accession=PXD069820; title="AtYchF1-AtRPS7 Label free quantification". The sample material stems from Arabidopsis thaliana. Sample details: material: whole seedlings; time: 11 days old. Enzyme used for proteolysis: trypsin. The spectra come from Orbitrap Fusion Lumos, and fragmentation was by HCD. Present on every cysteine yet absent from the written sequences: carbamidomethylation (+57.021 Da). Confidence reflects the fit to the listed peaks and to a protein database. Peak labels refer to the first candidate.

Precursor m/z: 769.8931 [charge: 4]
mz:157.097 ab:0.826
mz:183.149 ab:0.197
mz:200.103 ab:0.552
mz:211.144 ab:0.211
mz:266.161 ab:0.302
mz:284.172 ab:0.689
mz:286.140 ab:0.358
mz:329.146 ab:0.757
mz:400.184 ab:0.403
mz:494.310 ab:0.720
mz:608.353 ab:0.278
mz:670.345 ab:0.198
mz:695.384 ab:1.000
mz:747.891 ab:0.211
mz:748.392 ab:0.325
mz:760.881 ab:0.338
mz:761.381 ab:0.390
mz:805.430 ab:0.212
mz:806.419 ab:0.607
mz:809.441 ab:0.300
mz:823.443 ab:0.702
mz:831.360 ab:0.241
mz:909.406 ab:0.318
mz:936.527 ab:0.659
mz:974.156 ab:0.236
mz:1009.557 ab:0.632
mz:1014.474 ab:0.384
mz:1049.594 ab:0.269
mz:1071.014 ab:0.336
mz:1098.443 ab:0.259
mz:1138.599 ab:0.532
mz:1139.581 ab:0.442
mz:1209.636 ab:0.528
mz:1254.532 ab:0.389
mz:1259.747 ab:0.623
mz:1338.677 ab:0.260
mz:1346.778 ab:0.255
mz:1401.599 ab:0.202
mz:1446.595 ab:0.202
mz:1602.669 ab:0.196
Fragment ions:
- 157.097: b2
- 183.149: internal-PL-CO
- 211.144: internal-PL
- 266.161: y2-H2O
- 284.172: y2
- 286.140: b3
- 494.310: y4
- 608.353: y5
- 695.384: y6
- 805.430: y7-H2O
- 806.419: y7-NH3
- 823.443: y7
- 909.406: b15^2+
- 936.527: y8
- 974.156: y24^3+
- 1014.474: b17^2+
- 1071.014: b18^2+
- 1254.532: b10
- 1259.747: y11
- 1346.778: y12
- 1401.599: b11
- 1602.669: b13
Leading candidate: GVEFEYREEDFSNKSPLLLQSNPIHK, probability 99%
Mods: none
Calculated mass: 3075.5302 Da
Precursor mass error: +4.3 ppm
Explained intensity: 59%
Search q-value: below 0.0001
Precursor neutral mass: 3075.543 Da